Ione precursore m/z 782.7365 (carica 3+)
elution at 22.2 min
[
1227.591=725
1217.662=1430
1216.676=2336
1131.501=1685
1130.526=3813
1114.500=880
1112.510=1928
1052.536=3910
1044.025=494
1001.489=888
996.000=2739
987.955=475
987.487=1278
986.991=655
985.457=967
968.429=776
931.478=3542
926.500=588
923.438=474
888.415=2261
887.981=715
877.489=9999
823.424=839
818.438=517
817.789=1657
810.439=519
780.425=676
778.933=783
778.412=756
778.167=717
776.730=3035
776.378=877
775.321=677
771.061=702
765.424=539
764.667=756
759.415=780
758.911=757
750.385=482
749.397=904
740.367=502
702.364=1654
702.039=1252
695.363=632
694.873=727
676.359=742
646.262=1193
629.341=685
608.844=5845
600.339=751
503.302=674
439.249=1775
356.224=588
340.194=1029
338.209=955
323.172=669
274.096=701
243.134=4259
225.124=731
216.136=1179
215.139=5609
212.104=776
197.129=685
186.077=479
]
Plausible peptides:
- EILESEEKGDPNKPSGFRSVK | very high, 99%
Precursor error: +0.6 ppm
Intensity explained: 65%
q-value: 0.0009
Protein match: PDZ and LIM domain protein 1 (PDLIM1, O00151)
Neutral mass: 2345.188 Da
Matched peaks:
[
1227.591=725 "b11"
1217.662=1430 "n/a"
1216.676=2336 "y11"
1131.501=1685 "n/a"
1130.526=3813 "b10"
1114.500=880 "n/a"
1112.510=1928 "b10-H2O"
1052.536=3910 "y19++"
1044.025=494 "y19-NH3++"
1001.489=888 "n/a"
996.000=2739 "y18++"
987.955=475 "n/a"
987.487=1278 "y18-NH3++"
986.991=655 "y18-H2O++"
985.457=967 "n/a"
968.429=776 "n/a"
931.478=3542 "y17++"
926.500=588 "n/a"
923.438=474 "n/a"
888.415=2261 "n/a"
887.981=715 "n/a"
877.489=9999 "y8"
823.424=839 "y15++"
818.438=517 "n/a"
817.789=1657 "n/a"
810.439=519 "n/a"
780.425=676 "y7"
778.933=783 "n/a"
778.412=756 "n/a"
778.167=717 "n/a"
776.730=3035 "precursor-H2O+++"
776.378=877 "n/a"
775.321=677 "n/a"
771.061=702 "n/a"
765.424=539 "n/a"
764.667=756 "n/a"
759.415=780 "y14++ M+1"
758.911=757 "y14++"
750.385=482 "n/a"
749.397=904 "n/a"
740.367=502 "n/a"
702.364=1654 "n/a"
702.039=1252 "n/a"
695.363=632 "n/a"
694.873=727 "y13++"
676.359=742 "n/a"
646.262=1193 "n/a"
629.341=685 "n/a"
608.844=5845 "y11++"
600.339=751 "y11-NH3++"
503.302=674 "y9++"
439.249=1775 "y8++"
356.224=588 "b3"
340.194=1029 "n/a"
338.209=955 "b3-H2O"
323.172=669 "n/a"
274.096=701 "n/a"
243.134=4259 "b2"
225.124=731 "b2-H2O"
216.136=1179 "n/a"
215.139=5609 "a2"
212.104=776 "internal PN"
197.129=685 "n/a"
186.077=479 "n/a"
]

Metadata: organism=Homo sapiens. Enzyme field: none; sample not digested. What were the spectra measured on? Q Exactive HF.